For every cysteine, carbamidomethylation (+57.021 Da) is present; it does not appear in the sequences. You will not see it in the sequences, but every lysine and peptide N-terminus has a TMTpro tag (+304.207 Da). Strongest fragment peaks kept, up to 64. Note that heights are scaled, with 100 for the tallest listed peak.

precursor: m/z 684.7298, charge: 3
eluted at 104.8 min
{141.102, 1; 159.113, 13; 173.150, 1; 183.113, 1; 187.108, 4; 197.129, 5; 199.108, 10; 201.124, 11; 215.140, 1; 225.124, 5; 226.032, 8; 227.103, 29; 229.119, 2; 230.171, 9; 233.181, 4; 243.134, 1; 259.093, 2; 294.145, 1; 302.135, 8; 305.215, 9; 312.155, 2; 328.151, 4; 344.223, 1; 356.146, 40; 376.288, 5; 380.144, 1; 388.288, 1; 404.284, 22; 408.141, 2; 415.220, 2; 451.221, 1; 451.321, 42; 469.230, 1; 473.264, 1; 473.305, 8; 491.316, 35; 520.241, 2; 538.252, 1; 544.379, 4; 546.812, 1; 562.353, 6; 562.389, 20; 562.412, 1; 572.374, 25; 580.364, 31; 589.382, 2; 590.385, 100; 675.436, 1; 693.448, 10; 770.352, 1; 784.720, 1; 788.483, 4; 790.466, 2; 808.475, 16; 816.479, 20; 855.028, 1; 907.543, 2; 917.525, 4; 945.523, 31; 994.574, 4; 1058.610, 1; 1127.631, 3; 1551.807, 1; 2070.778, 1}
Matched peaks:
m/z 451.321: y1
m/z 580.364: y2
m/z 693.448: y3
m/z 808.475: y4
m/z 907.543: y5
m/z 994.574: y6
m/z 404.284: b1
m/z 491.316: b2
m/z 590.385: b3
m/z 816.479: b5
m/z 945.523: b6
m/z 1058.610: b7
m/z 562.353: y2-H2O
m/z 675.436: y3-H2O
m/z 790.466: y4-H2O
m/z 473.305: b2-H2O
m/z 572.374: b3-H2O
m/z 1127.631: b8-H2O
m/z 376.288: a1
m/z 562.389: a3
m/z 788.483: a5
m/z 917.525: a6
m/z 159.113: internal-SV-CO
m/z 183.113: internal-IS-H2O
m/z 187.108: internal-SV
m/z 197.129: internal-VP
m/z 199.108: internal-PE-CO
m/z 201.124: internal-IS
m/z 215.140: internal-EI-CO
m/z 225.124: internal-EI-H2O
m/z 227.103: internal-PE
m/z 229.119: internal-DL
m/z 243.134: internal-EI
m/z 259.093: internal-EE
m/z 302.135: internal-SVD
m/z 356.146: internal-PEE
m/z 415.220: internal-ISVD
m/z 469.230: internal-PEEI
m/z 305.215: tag ion
Top candidate: VSVPEEISVDLEK
Probability: 0.99
Could also be: none found
Elemental formula: C79[13C]14H156N16[15N]4O30 | Calculated monoisotopic mass: 2051.1647 Da | Precursor mass error: +1.4 ppm | Matched intensity: 91% | Bond coverage: 11 of 12 | Protein match: Rho guanine nucleotide exchange factor 12 (Arhgef12, Q5BMA6) | Observed mass: 2051.168 Da

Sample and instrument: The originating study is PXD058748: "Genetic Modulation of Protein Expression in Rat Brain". The material is from Rattus norvegicus. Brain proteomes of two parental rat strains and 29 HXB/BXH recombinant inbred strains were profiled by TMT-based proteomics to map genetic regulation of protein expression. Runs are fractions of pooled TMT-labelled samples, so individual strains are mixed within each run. The sample: material: whole brain. The protein sample was treated with trypsin for digestion. Acquisition: HCD on Orbitrap Fusion.